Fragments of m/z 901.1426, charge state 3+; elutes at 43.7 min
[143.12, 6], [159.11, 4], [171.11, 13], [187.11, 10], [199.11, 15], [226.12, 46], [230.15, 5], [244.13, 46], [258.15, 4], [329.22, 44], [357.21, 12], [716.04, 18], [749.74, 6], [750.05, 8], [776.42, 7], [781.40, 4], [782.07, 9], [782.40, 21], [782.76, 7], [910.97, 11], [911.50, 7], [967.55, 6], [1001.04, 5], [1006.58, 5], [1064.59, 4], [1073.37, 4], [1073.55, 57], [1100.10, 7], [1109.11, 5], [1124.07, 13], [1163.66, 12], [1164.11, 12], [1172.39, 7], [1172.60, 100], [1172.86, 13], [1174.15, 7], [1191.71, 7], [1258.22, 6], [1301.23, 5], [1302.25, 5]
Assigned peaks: y21++ = 1172.60, y19++ = 1073.55, b3-H2O = 226.12, b3 = 244.13, a4 = 329.22, PT internal = 199.11, GL internal = 171.11, y20++ = 1124.07, b4 = 357.21, y16++ = 910.97, b2 = 187.11, GL-CO internal = 143.12, a2 = 159.11, SGL internal = 258.15
Leading candidate: VSGLPTPDLSWQLDGKPVRPDSAHK isolated at M+1
Confidence: fairly confident, 90%
Modifications: none | Calculated monoisotopic mass: 2699.4031 Da | Explained intensity: 65% | Bond coverage: 6 of 24 | Protein: Palladin (PALLD, Q8WX93) | Position in protein: 1158-1182 | Residues whose order the peaks leave open: V1-S2, P7-L9, S10-K25

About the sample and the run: The sample was taken from Homo sapiens. The digest was prepared with trypsin. Ion dissociation was performed by HCD.